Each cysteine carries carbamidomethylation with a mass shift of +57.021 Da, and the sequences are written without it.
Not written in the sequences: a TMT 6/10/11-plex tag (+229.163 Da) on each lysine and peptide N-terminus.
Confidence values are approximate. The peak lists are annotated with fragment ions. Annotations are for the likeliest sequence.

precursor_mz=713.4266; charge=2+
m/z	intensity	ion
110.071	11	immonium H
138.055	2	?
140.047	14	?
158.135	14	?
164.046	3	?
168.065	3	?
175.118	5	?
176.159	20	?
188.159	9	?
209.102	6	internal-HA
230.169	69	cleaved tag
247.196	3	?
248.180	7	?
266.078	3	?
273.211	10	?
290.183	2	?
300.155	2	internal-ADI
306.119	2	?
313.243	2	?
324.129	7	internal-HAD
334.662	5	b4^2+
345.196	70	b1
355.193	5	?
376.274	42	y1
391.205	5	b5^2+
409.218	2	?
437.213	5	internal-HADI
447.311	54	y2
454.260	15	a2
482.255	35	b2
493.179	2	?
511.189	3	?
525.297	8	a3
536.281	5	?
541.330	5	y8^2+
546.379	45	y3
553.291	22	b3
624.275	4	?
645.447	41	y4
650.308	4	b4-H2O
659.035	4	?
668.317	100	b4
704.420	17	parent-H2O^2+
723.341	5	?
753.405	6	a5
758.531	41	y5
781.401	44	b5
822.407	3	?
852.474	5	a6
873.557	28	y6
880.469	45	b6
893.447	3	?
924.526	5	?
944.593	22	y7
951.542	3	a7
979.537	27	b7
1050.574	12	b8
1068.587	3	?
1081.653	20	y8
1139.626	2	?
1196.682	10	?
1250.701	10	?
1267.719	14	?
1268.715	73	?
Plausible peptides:
* DHADIVVAK: secure
PTMs: only the fixed ones; Bond coverage: 8 of 8; Measured neutral mass: 1424.839 Da; Order not fixed by the main ion series: none

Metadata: The material is from Nematostella vectensis. Conditions of this sample: material: decellularized mesoglea (extracellular matrix). The enzyme used for digestion was trypsin. These spectra were measured on Q Exactive.